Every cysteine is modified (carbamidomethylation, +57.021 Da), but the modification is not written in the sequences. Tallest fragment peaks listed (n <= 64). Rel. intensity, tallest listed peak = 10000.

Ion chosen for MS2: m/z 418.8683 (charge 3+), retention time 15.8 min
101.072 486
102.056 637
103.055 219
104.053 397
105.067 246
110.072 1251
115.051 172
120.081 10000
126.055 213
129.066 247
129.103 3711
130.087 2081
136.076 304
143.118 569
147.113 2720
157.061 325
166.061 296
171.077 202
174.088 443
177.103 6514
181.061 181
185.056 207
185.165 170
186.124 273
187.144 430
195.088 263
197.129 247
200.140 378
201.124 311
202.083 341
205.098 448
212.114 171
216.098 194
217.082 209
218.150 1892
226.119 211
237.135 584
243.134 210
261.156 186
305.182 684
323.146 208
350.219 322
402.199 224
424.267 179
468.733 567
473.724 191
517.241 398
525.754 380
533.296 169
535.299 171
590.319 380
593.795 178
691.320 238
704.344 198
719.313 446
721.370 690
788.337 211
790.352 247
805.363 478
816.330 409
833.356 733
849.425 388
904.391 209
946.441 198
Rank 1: GFNSQMRSEAK
Chance of being right: 99%
Lower-ranked matches: nothing close
Modifications: none; Formula: C51H83N17O18S; Calculated mass: 1253.5823 Da; Mass error: +0.6 ppm; Backbone bonds with an ion: 6 of 10; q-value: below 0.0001; Neutral mass: 1253.583 Da; Order not fixed by the main ion series: G1-F2, M6-E9
Explained peaks:
101.072 486 [imm. Q]
102.056 637 [imm. E]
103.055 219 [none]
104.053 397 [imm. M]
105.067 246 [none]
110.072 1251 [none]
115.051 172 [none]
120.081 10000 [imm. F]
126.055 213 [none]
129.066 247 [none]
129.103 3711 [y1-H2O]
130.087 2081 [y1-NH3]
136.076 304 [none]
143.118 569 [none]
147.113 2720 [y1]
157.061 325 [none]
166.061 296 [none]
171.077 202 [none]
174.088 443 [internal-NS-CO]
177.103 6514 [a2]
181.061 181 [none]
185.056 207 [none]
185.165 170 [none]
186.124 273 [none]
187.144 430 [none]
195.088 263 [none]
197.129 247 [none]
200.140 378 [y2-H2O]
201.124 311 [y2-NH3]
202.083 341 [internal-NS]
205.098 448 [b2]
212.114 171 [none]
216.098 194 [internal-SQ]
217.082 209 [internal-SE]
218.150 1892 [y2]
226.119 211 [none]
237.135 584 [none]
243.134 210 [none]
261.156 186 [none]
305.182 684 [none]
323.146 208 [none]
350.219 322 [none]
402.199 224 [none]
424.267 179 [none]
468.733 567 [y8²⁺]
473.724 191 [none]
517.241 398 [y9-NH3²⁺]
525.754 380 [y9²⁺]
533.296 169 [none]
535.299 171 [none]
590.319 380 [none]
593.795 178 [none]
691.320 238 [none]
704.344 198 [y6-NH3]
719.313 446 [none]
721.370 690 [y6]
788.337 211 [none]
790.352 247 [none]
805.363 478 [none]
816.330 409 [none]
833.356 733 [none]
849.425 388 [y7]
904.391 209 [none]
946.441 198 [none]
Probably mixed in: LVHGQEGLDSAK, 3+, precursor 418.56. Ions: y3 305.18, b3 350.22, y5 533.30, b5 535.30, y6 590.32

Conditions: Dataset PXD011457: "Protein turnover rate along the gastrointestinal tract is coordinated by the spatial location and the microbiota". Taxon: Mus musculus. Recorded for this sample: fraction: SAX fraction pH 11. Digest: trypsin. Fragmentation method: HCD.